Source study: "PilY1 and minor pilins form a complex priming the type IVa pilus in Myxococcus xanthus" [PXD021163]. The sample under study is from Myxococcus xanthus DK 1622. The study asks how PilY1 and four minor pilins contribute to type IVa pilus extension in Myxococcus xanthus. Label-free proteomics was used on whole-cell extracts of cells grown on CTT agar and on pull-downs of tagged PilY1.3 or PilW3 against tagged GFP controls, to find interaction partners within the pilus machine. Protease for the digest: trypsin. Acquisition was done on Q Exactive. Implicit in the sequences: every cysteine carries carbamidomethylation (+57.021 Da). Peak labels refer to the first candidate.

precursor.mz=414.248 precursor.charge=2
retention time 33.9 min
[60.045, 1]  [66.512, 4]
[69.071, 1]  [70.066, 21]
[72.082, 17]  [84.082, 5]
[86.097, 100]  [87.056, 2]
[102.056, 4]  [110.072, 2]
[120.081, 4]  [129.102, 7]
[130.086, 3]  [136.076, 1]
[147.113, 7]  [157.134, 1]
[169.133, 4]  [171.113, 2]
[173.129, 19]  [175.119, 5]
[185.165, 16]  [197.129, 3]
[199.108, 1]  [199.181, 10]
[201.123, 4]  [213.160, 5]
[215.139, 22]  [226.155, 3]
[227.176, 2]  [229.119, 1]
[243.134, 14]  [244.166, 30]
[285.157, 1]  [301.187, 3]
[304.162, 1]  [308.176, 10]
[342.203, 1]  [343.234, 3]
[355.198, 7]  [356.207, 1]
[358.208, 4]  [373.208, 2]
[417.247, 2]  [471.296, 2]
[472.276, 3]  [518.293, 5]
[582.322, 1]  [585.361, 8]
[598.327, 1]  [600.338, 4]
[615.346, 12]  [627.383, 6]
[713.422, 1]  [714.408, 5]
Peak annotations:
| m/z | ion |
|---|---|
| 147.113 | y1 +K |
| 244.166 | y2 +P |
| 373.208 | y3 +E |
| 472.276 | y4 +V |
| 585.361 | y5 +I |
| 714.408 | y6 +E |
| 243.134 | b2 +LE |
| 129.102 | y1-H2O |
| 130.086 | y1-NH3 |
| 226.155 | y2-H2O |
| 355.198 | y3-H2O |
| 215.139 | a2 |
| 185.165 | internal-IV-CO |
| 201.123 | internal-VE-CO |
| 213.160 | internal-IV |
| 229.119 | internal-VE |
| 342.203 | internal-EIV |
| 70.066 | imm. P |
| 72.082 | imm. V |
| 84.082 | imm. K-NH3 |
| 86.097 | imm. L/I |
| 102.056 | imm. E |
Best hit: LEIVEPK
ID confidence: 99%
Alternative assignments: n/a
Mods: none | Elemental formula: C38H66N8O12 | Theoretical neutral mass: 826.4800 Da | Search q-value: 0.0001 | Taxon: Myxococcus xanthus
Probable second peptide in the scan: IIELGPGK, charge 2, m/z 413.76; its peaks: b2 227.176, y3 301.187, y4 358.208, y5 471.296, y6 600.338, y7 713.422